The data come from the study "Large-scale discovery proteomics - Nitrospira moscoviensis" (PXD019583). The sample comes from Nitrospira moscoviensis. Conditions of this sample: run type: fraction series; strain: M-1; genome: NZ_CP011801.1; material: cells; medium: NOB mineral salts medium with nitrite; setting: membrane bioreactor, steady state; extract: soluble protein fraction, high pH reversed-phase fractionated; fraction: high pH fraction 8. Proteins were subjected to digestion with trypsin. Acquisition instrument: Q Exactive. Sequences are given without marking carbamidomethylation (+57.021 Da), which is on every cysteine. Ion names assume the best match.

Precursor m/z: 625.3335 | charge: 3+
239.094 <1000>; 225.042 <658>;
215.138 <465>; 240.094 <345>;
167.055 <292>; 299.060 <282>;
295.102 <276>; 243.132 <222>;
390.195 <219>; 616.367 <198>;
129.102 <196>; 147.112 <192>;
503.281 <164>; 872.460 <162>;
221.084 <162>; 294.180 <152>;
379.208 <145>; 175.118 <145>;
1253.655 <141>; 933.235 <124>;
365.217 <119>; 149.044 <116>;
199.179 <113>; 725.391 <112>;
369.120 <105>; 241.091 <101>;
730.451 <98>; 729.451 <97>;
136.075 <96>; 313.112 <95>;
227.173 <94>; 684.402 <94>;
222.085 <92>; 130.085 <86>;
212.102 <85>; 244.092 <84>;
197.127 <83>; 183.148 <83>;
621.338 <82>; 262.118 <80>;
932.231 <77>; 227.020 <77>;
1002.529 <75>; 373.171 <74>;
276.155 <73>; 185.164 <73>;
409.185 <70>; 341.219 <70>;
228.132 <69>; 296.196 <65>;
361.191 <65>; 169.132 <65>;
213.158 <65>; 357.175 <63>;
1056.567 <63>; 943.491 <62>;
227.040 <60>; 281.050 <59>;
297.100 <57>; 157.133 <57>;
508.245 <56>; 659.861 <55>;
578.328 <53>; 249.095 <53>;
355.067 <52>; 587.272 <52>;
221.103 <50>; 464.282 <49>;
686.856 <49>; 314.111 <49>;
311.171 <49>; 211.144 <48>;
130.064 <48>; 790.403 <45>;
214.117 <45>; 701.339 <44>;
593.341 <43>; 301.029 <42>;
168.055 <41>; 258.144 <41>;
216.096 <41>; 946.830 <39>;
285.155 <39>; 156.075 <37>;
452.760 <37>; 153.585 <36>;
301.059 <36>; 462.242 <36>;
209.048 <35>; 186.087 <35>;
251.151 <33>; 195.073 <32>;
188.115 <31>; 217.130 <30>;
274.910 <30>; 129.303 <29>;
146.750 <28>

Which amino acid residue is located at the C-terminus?
Lysine (K).

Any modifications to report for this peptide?
No, none to report.

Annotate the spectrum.
* 147.112 = y(1) +K
* 294.180 = y(2) +F
* 365.217 = y(3) +A
* 464.282 = y(4) +V
* 578.328 = y(5) +N
* 725.391 = y(6) +F
* 872.460 = y(7) +F
* 943.491 = y(8) +A
* 1253.655 = y(11) +PNV
* 243.132 = b(2) +LE
* 621.338 = b(5) +LQH
* 311.171 = b(5)++
* 1002.529 = b(9)
* 129.102 = y(1)-H2O
* 130.085 = y(1)-NH3
* 215.138 = a(2)
* 593.341 = a(5)

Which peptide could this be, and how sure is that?
1) LELQHPNVAFFNVAFK, 99%

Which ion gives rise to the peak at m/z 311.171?
The peak at m/z 311.171 is b(5)++: the first 5 residues (LELQH), charge 2+.

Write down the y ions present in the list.
y1, y2, y3, y4, y5, y6, y7, y8 and y11.

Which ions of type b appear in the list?
b2, b5 and b9.

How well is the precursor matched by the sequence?
Since the calculated m/z is 625.3368, the error works out to -5.3 ppm.